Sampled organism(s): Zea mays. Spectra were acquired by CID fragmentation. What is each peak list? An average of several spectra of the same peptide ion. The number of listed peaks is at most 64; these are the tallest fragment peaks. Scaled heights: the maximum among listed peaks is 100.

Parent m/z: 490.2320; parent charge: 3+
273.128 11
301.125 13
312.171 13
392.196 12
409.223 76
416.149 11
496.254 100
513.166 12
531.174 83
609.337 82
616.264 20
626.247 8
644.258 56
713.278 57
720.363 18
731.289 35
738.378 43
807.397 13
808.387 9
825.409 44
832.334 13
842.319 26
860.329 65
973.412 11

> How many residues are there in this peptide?
Number of residues: 12.

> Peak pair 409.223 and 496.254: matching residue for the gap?
It works out to 87.031, which fits serine (S) (residue mass 87.032).

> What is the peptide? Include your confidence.
HYN[+0.9840]DISELSPHR (0.99)

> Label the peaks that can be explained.
- 312.171: y2
- 409.223: y3
- 496.254: y4
- 609.337: y5
- 738.378: y6
- 825.409: y7
- 301.125: b2
- 416.149: b3
- 531.174: b4
- 644.258: b5
- 731.289: b6
- 860.329: b7
- 973.412: b8
- 392.196: y3-NH3
- 720.363: y6-H2O
- 807.397: y7-H2O
- 808.387: y7-NH3
- 513.166: b4-H2O
- 626.247: b5-H2O
- 713.278: b6-H2O
- 842.319: b7-H2O
- 273.128: a2
- 616.264: a5
- 832.334: a7

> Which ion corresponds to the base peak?
The peak at m/z 496.254 is y4: the last 4 residues (SPHR), charge 1+.

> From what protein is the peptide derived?
Soluble inorganic pyrophosphatase (IPP, O48556), residues 152 to 163.